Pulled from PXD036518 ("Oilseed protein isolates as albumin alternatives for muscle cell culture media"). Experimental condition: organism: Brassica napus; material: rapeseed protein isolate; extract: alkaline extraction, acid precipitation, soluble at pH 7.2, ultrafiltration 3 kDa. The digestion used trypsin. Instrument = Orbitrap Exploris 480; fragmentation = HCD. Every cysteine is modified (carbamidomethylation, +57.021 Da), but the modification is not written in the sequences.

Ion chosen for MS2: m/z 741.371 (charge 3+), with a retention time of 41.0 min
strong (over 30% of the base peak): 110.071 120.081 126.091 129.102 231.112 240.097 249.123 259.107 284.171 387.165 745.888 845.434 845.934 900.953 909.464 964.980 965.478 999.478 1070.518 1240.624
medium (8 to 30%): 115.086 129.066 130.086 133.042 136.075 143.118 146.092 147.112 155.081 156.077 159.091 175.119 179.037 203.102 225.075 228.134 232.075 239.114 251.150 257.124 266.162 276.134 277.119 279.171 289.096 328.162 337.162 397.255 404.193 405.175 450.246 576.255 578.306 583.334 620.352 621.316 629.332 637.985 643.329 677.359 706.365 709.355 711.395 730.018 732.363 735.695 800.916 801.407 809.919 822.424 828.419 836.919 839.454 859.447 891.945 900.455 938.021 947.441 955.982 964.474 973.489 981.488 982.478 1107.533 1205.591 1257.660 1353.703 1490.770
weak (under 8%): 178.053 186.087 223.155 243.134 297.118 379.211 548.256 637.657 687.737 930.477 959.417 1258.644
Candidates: {"EFQQAQHLR[+14.0157]ACQQWLHK": 0.90}
Calculated mass: 2221.0963 Da
Explained intensity: 66%
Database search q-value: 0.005
Precursor neutral mass: 2221.091 Da
Residues the ladder does not order: E1-F2
Fragment assignments:
imm H 110.07
imm F 120.08
y1-H2O 129.10
y1-NH3 130.09
imm C(cam) 133.04
y1 147.11
imm W 159.09
HL-CO internal 223.16
AC internal 232.08
a2 249.12
HL internal 251.15
QQ internal 257.12
b2-H2O 259.11
y2-H2O 266.16
FQ internal 276.13
b2 277.12
y2 284.17
CQ internal 289.10
QQA internal 328.16
AQH internal 337.16
b3-H2O 387.17
y3 397.26
FQQ internal 404.19
b3 405.18
AQHL internal 450.25
y4 583.33
y10++ 677.36
y5 711.40
precursor-NH3+++ 735.70
y11++ 745.89
y12-NH3++ 801.41
y12++ 809.92
y6-NH3 822.42
y13-NH3++ 836.92
y6 839.45
y13++ 845.43
y13++ isotope 845.93
y14-NH3++ 900.95
y14++ 909.46
b8-H2O 964.47
y15-NH3++ 964.98
y15-NH3++ isotope 965.48
y15++ 973.49
b8 982.48
y7 999.48
y8 1070.52
y9 1240.62
y10 1353.70
y11 1490.77